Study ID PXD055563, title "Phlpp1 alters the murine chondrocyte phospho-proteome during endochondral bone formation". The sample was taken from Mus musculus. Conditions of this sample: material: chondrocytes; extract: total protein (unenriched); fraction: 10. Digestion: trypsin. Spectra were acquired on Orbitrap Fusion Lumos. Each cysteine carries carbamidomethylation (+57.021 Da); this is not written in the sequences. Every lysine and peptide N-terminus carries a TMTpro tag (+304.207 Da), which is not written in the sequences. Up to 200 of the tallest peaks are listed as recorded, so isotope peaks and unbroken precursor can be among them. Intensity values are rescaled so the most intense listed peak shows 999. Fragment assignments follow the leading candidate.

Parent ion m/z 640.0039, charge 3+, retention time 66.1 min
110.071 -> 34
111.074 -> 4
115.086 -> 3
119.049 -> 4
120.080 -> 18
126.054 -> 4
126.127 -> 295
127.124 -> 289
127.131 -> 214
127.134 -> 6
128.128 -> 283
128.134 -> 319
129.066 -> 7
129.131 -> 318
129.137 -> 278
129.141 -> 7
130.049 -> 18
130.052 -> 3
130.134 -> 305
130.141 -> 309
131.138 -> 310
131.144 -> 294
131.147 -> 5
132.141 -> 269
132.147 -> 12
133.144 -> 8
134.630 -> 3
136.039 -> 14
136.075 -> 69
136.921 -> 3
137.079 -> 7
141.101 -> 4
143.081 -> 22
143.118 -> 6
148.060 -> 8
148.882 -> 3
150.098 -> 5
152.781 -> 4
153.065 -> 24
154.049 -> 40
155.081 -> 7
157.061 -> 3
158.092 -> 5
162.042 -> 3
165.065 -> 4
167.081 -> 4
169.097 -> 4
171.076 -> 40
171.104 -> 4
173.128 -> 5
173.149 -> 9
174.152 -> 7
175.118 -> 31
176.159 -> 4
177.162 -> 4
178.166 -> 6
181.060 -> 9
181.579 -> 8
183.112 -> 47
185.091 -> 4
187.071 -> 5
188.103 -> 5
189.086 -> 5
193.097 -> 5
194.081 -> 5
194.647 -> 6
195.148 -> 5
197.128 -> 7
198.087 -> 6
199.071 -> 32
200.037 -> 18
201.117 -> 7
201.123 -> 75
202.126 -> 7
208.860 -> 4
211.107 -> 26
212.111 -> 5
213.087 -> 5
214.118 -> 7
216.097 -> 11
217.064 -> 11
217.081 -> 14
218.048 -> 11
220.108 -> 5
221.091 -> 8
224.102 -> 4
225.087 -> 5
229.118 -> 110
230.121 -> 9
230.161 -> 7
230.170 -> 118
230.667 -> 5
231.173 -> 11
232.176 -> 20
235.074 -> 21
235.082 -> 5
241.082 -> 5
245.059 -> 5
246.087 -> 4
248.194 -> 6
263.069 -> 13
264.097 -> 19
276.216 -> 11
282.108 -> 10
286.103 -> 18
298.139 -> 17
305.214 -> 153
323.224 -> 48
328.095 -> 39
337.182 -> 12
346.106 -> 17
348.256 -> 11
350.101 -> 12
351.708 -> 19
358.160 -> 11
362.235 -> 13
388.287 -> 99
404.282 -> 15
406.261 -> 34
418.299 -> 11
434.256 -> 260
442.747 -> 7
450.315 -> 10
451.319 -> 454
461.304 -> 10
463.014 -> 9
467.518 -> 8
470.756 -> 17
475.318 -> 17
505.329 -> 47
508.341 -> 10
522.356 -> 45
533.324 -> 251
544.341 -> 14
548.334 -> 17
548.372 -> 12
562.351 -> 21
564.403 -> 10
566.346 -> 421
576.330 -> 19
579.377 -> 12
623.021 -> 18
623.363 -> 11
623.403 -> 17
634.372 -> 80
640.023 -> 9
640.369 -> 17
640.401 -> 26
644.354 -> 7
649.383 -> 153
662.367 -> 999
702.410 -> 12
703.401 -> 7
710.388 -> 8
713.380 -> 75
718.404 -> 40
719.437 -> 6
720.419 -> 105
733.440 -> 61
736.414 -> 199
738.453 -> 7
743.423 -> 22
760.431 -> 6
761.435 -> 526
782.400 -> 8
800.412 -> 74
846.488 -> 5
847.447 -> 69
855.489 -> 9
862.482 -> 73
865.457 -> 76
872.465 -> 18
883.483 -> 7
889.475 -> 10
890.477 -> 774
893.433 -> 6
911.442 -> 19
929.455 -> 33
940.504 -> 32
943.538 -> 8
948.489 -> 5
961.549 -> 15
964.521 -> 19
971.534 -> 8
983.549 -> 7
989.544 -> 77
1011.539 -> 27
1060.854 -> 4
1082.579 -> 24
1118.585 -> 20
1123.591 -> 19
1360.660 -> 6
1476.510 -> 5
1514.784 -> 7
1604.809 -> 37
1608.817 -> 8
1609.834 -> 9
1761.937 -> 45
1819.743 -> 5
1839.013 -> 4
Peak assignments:
| m/z | ion |
|---|---|
| 662.367 | b3 |
| 890.477 | b5 |
| 761.435 | b4 |
| 451.319 | y1 |
| 566.346 | y2 |
| 128.134 | reporter |
| 129.131 | reporter |
| 131.138 | reporter |
| 130.141 | reporter |
| 130.134 | reporter |
| 126.127 | reporter |
| 131.144 | reporter |
| 127.124 | reporter |
| 128.128 | reporter |
| 129.137 | reporter |
| 132.141 | reporter |
| 434.256 | b1 |
| 533.324 | b2 |
| 127.131 | reporter |
| 736.414 | y4-CH4SO |
| 649.383 | y3-CH4SO |
| 305.214 | cleaved tag |
| 229.118 | internal-VE |
| 634.372 | a3 |
| 989.544 | b6 |
| 865.457 | y5-CH4SO |
| 201.123 | internal-VE-CO |
| 713.380 | y3 |
| 800.412 | y4 |
| 862.482 | a5 |
| 733.440 | a4 |
| 505.329 | a2 |
| 406.261 | a1 |
| 929.455 | y5 |
| 199.071 | internal-ES-H2O |
| 211.107 | internal-VE-H2O |
| 743.423 | b4-H2O |
| 235.074 | internal-SM(+15.99) |
| 1118.585 | b7 |
| 911.442 | y5-H2O |
| 964.521 | y6-CH4SO |
| 872.465 | b5-H2O |
| 548.334 | y2-H2O |
| 961.549 | a6 |
| 217.081 | internal-ES |
| 263.069 | internal-M(+15.99)D |
| 132.147 | reporter |
| 350.101 | internal-SM(+15.99)D |
| 358.160 | internal-EVE |
| 217.064 | internal-SM(+15.99)-H2O |
| 230.121 | internal-VE isotope |
| 133.144 | reporter |
| 971.534 | b6-H2O |
| 782.400 | y4-H2O |
| 644.354 | b3-H2O |
| 202.126 | internal-VE-CO isotope |
| 129.141 | reporter |
| 127.134 | reporter |
| 189.086 | internal-ES-CO |
| 131.147 | reporter |
| 212.111 | internal-VE-H2O isotope |
Putative peptide: EVEVEVESM(+15.99)DK, probability 99%
Modified residues: oxidation on M9 | Error: +0.0 ppm | Intensity explained: 81% | Backbone bonds with an ion: 10 of 10 | Taxon: Mus musculus | Neutral mass: 1916.990 Da